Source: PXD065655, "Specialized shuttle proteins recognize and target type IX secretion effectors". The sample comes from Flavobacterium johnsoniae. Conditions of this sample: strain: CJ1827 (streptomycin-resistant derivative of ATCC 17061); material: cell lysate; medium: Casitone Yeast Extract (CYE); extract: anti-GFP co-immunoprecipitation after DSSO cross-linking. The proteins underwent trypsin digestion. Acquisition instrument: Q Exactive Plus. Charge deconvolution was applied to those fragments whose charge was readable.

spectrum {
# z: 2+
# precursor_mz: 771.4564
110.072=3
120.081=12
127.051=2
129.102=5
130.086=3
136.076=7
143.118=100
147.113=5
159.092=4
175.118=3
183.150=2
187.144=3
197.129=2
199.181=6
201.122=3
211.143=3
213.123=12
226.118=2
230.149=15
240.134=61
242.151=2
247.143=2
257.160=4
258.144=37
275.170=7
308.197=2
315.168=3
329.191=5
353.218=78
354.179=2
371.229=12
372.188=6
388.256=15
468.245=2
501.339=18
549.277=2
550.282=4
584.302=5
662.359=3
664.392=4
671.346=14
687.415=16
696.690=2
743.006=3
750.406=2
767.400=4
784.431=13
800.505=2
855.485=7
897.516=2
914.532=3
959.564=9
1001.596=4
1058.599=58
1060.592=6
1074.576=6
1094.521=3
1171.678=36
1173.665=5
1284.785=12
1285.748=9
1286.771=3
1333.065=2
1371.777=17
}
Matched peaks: 147.113 is y1, 275.170 is y2, 388.256 is y3, 501.339 is y4, 687.415 is y5, 800.505 is y6, 914.532 is y7, 1001.596 is y8, 1058.599 is y9, 1171.678 is y10, 1284.785 is y11, 1371.777 is y12, 258.144 is b2, 371.229 is b3, 855.485 is b8, 129.102 is y1-H2O, 130.086 is y1-NH3, 257.160 is y2-H2O, 897.516 is y7-NH3, 240.134 is b2-H2O, 353.218 is b3-H2O, 143.118 is a1, 230.149 is a2, 201.122 is internal SL, 242.151 is internal IQ, 315.168 is internal SNL, 372.188 is internal IGSN, 159.092 is imm. W
Match: [Carbamidomethyl]-ISLIGSNLWIIQK
Probability correct: 0.90
Chemical formula: C72H120N18O19 | Matched intensity: 76% | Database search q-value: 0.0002 | From protein: SusC-like TonB-dependent receptor (Fjoh_0403, A5FMY7) | Location: 1032-1044 | Observed mass: 1540.898 Da